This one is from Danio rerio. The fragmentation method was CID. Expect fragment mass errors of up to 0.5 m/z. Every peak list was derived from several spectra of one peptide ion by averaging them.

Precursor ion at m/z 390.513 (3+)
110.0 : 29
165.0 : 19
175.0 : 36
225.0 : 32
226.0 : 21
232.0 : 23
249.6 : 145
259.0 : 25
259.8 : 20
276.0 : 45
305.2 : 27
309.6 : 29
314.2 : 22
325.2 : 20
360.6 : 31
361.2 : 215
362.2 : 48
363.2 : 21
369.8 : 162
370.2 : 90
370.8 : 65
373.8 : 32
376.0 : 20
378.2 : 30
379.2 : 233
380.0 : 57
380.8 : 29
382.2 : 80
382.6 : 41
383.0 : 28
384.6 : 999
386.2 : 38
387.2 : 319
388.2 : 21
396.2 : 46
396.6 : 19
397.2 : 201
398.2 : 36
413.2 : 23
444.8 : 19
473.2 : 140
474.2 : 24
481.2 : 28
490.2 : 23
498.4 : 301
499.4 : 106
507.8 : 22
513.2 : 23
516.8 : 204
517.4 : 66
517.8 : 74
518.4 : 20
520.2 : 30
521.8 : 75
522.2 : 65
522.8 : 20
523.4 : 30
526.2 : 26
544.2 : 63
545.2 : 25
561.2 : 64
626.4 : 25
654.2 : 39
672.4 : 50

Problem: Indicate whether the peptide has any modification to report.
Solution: No, there is none to report.

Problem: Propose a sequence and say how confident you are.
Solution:
* HSGDFQHWR, probability 99%

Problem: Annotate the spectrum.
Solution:
* 361.2 = y2 +WR
* 249.6 = y3^2 +H
* 626.4 = y4 +Q
* 387.2 = y5^2 +F
* 473.2 = y7^2 +GD
* 516.8 = y8^2 +S
* 397.2 = b4
* 544.2 = b5 +F
* 672.4 = b6 +Q
* 379.2 = b4-H2O
* 498.4 = y3 or b8^2
* 384.6 = p-H2O^3
* 362.2 = y2 M+1
* 398.2 = b4 M+1
* 545.2 = b5 M+1

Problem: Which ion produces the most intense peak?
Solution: The identity of the m/z 384.6 peak is p-H2O^3: the whole peptide after loss of water.

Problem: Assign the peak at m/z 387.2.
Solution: Identity of m/z 387.2: y5^2 - the last 5 residues (FQHWR), charge 2+.

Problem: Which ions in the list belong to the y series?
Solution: y2, y3, y4, y5, y7 and y8.